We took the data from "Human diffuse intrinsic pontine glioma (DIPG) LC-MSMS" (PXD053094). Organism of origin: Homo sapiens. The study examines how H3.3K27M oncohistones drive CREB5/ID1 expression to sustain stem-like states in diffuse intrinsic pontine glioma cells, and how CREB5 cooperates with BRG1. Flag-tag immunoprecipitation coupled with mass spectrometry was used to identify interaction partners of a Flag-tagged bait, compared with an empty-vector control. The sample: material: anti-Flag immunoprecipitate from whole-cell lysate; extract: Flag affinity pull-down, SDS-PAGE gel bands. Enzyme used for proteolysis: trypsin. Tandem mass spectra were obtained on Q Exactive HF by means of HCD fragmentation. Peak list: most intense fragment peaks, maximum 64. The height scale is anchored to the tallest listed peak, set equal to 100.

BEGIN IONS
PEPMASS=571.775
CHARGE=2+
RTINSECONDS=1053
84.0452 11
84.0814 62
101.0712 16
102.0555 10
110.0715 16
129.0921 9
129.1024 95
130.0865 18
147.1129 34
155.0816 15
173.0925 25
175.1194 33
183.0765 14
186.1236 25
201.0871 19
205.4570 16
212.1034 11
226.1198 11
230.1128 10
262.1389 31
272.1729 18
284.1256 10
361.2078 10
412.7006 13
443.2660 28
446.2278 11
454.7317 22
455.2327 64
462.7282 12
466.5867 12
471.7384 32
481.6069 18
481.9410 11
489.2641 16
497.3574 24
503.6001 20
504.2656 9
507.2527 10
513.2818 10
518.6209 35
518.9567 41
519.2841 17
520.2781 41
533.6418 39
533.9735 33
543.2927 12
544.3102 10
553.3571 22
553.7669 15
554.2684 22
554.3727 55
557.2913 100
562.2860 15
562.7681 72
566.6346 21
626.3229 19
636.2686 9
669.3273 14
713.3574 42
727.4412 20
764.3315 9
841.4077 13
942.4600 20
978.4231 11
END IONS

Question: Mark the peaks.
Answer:
147.1129	y1 +K
262.1389	y2 +D
361.2078	y3 +V
489.2641	y4 +Q
626.3229	y5 +H
713.3574	y6 +S
841.4077	y7 +Q
942.4600	y8 +T
471.7384	y8 2+
507.2527	y9 2+ +A
201.0871	b2 +EA
129.1024	y1-H2O
130.0865	y1-NH3
412.7006	y7-NH3 2+
462.7282	y8-H2O 2+
183.0765	b2-H2O
284.1256	b3-H2O
636.2686	b6-H2O
764.3315	b7-H2O
978.4231	b9-H2O
102.0555	a1
173.0925	a2
562.7681	precursor-H2O 2+
84.0452	imm. E-H2O
84.0814	imm. K-NH3
101.0712	imm. Q
110.0715	imm. H

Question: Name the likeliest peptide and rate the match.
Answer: EATQSHQVDK (confident)